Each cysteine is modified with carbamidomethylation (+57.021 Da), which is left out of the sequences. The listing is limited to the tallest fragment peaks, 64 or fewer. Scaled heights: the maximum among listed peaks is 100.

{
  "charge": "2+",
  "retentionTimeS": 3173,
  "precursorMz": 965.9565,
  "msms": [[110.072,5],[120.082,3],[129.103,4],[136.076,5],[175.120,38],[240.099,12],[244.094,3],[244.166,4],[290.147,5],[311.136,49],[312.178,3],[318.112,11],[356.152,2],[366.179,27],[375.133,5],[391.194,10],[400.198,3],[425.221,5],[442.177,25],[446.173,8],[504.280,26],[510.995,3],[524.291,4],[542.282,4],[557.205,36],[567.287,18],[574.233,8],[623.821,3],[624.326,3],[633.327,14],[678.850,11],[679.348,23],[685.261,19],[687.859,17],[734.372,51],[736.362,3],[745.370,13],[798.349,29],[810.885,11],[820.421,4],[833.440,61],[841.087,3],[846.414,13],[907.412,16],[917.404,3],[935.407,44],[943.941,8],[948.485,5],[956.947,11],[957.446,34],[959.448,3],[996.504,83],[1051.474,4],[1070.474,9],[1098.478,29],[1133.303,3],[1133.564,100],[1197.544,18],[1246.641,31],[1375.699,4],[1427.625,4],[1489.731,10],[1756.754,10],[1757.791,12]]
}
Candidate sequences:
1. [Gln->pyro-Glu]-QQAMDQLHYVTELTDR	0.99
Formula: C82H127N23O29S; Monoisotopic mass: 1929.8891 Da; Error: +4.9 ppm; Share of listed intensity explained: 88%; Bond coverage: 14 of 15; Protein's organism: Homo sapiens; Precursor neutral mass: 1929.898 Da
Assigned peaks: imm. H (110.072); imm. Y (136.076); y1 (175.120); b2 (240.099); int(DQ) (244.094); y2 (290.147); b3 (311.136); int(AMD) (318.112); int(MDQ) (375.133); y3 (391.194); int(HYV) (400.198); b4 (442.177); int(QAMD) (446.173); y4 (504.280); b5 (557.205); y9^2 (567.287); y10^2 (623.821); y10^2+i (624.326); y5 (633.327); y11-H2O^2 (678.850); y11-NH3^2 (679.348); b6 (685.261); y11^2 (687.859); y6 (734.372); y12-H2O^2 (736.362); y12^2 (745.370); b7 (798.349); y13^2 (810.885); y7 (833.440); y14^2 (846.414); a8 (907.412); b8-H2O (917.404); b8 (935.407); parent-H2O^2 (956.947); parent-NH3^2 (957.446); y8 (996.504); a9 (1070.474); b9 (1098.478); y9 (1133.564); b10 (1197.544); y10 (1246.641); b12 (1427.625); y12 (1489.731)

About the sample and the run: Origin (species): Homo sapiens. For these spectra the fragmentation method was HCD.